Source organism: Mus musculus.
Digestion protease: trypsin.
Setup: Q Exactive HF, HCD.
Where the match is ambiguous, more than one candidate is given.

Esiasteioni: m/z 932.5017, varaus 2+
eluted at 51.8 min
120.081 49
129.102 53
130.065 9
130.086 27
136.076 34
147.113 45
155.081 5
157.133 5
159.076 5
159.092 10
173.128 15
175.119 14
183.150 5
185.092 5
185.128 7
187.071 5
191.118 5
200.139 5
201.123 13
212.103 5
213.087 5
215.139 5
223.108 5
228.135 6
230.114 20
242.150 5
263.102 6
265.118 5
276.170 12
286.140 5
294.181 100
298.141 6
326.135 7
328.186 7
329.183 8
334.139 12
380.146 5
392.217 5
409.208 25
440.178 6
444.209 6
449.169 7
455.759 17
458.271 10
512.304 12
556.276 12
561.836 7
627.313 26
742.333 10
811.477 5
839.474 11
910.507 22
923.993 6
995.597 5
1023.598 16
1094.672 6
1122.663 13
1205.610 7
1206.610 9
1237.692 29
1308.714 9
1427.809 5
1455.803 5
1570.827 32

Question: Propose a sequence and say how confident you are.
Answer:
1. TVTRPNAVALVDAFDFK (confidence 99%)

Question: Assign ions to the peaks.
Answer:
120.081,immonium F
129.102,y1-18
130.086,y1-17
147.113,y1
157.133,internal AL-28
159.076,internal DA-28
173.128,a2
185.128,internal AL
187.071,internal DA
201.123,b2
212.103,internal PN
242.150,internal AVA
263.102,internal FD
276.170,y2-18
286.140,internal VDA
294.181,y2
328.186,internal LVD
334.139,internal DAF
409.208,y3
449.169,internal DAFD
455.759,b9^2
458.271,b4
512.304,b10^2
556.276,y4
561.836,b11^2
627.313,y5
742.333,y6
811.477,a8
839.474,b8
910.507,b9
923.993,precursor-17^2
995.597,a10
1023.598,b10
1094.672,a11
1122.663,b11
1237.692,b12
1427.809,a14
1455.803,b14
1570.827,b15

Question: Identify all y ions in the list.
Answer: y1, y2, y3, y4, y5 and y6.

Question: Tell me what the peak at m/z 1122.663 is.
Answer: At m/z 1122.663 the ion is b11, which denotes the first 11 residues (TVTRPNAVALV), charge 1+.

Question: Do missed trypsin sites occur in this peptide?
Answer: No, none.

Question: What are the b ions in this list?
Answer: b2, b4, b8, b9, b10, b11, b12, b14 and b15.